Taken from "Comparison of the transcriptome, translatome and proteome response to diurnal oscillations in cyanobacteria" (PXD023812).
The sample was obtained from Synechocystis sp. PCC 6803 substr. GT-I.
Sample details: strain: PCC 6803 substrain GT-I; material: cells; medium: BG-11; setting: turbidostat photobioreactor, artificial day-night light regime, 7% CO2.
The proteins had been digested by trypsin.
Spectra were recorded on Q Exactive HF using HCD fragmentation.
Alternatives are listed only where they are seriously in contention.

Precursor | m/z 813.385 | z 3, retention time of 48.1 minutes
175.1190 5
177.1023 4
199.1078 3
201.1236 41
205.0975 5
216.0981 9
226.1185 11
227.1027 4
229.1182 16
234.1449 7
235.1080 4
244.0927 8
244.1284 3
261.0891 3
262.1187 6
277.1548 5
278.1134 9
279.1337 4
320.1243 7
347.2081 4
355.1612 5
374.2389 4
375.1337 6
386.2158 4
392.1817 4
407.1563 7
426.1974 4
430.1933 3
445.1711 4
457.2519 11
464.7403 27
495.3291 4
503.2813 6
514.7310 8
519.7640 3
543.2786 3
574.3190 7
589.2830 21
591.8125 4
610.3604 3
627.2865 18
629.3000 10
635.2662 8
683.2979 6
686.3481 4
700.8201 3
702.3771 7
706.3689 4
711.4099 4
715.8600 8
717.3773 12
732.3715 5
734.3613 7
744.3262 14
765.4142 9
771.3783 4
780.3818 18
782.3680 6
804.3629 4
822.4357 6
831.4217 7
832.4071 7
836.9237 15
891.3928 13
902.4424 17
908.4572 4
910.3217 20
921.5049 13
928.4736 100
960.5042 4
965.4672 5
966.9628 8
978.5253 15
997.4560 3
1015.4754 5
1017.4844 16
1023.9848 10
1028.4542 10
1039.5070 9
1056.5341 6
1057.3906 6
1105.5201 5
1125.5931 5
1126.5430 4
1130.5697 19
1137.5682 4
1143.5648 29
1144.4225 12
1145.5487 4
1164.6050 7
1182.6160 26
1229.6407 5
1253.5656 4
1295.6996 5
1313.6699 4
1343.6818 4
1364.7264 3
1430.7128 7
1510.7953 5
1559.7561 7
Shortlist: {"DLYNEMIESNVINADKPEESK": "near certain, 99%"}
Explained intensity: 31% | Backbone bonds with an ion: 15 of 20 | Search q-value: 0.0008 | Organism: Synechocystis sp. | Observed mass: 2437.133 Da | Residues the ladder does not order: D1-L2, N13-A14, P17-E19, S20-K21
Annotated peaks: 234.1449 (y2 +SK); 589.2830 (y5 +PEE); 717.3773 (y6 +K); 832.4071 (y7 +D); 1017.4844 (y9 +NA); 1130.5697 (y10 +I); 1229.6407 (y11 +V); 1343.6818 (y12 +N); 1430.7128 (y13 +S); 715.8600 (y13^2); 1559.7561 (y14 +E); 780.3818 (y14^2); 836.9237 (y15^2 +I); 902.4424 (y16^2 +M); 966.9628 (y17^2 +E); 1023.9848 (y18^2 +N); 1105.5201 (y19^2 +Y); 229.1182 (b2 +DL); 392.1817 (b3 +Y); 635.2662 (b5 +NE); 771.3783 (y14-H2O^2); 1015.4754 (y18-NH3^2); 201.1236 (a2); 375.1337 (NEM internal); 407.1563 (YNE internal); 430.1933 (ESNV internal)